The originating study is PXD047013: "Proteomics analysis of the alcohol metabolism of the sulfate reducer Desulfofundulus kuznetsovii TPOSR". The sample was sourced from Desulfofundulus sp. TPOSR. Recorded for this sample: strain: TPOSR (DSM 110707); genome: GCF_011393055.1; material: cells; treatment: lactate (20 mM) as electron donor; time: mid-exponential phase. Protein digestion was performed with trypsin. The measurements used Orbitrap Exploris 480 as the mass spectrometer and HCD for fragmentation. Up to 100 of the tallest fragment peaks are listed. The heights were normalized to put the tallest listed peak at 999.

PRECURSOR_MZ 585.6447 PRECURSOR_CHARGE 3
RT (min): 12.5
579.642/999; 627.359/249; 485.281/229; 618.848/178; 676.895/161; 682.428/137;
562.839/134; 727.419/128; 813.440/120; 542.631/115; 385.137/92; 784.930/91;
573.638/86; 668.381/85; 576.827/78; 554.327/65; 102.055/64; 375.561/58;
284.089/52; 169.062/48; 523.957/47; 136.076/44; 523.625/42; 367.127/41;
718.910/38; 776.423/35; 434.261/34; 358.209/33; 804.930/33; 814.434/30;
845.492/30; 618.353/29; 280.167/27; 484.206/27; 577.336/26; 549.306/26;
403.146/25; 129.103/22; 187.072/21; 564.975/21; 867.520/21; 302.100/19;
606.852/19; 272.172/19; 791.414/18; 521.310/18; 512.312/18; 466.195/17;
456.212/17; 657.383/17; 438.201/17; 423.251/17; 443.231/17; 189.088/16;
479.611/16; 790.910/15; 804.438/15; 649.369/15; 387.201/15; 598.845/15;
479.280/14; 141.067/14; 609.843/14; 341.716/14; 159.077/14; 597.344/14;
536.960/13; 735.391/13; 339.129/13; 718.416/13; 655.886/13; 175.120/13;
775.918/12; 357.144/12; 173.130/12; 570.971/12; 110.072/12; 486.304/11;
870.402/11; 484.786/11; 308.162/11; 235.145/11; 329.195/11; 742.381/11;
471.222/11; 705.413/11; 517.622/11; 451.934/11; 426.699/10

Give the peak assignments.
102.055 -> a1 | 159.077 -> a2 | 169.062 -> b2-H2O | 175.120 -> y1 | 187.072 -> b2 | 272.172 -> y2 | 284.089 -> b3-H2O | 302.100 -> b3 | 329.195 -> y6^2 | 385.137 -> b4-H2O | 387.201 -> internal ETR | 403.146 -> b4 | 434.261 -> y8^2 | 484.206 -> b5-H2O | 485.281 -> y13^3 | 512.312 -> y9^2 | 523.625 -> y14^3 | 523.957 -> y14^3+i | 542.631 -> y15^3 | 554.327 -> y10-NH3^2 | 562.839 -> y10^2 | 579.642 -> p-H2O^3 | 618.353 -> y11-H2O^2 | 618.848 -> y11-NH3^2 | 627.359 -> y11^2 | 657.383 -> y6 | 668.381 -> y12-NH3^2 | 676.895 -> y12^2 | 718.416 -> y13-H2O^2 | 718.910 -> y13-NH3^2 | 727.419 -> y13^2 | 742.381 -> b14^2 | 776.423 -> y14-NH3^2 | 784.930 -> y14^2 | 790.910 -> b15^2 | 791.414 -> b15^2+i | 804.438 -> y15-H2O^2 | 804.930 -> y15-NH3^2 | 813.440 -> y15^2 | 867.520 -> y8 | 870.402 -> b8-H2O

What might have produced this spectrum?
EGDTVETRPIAGTRPR (very high, 99%)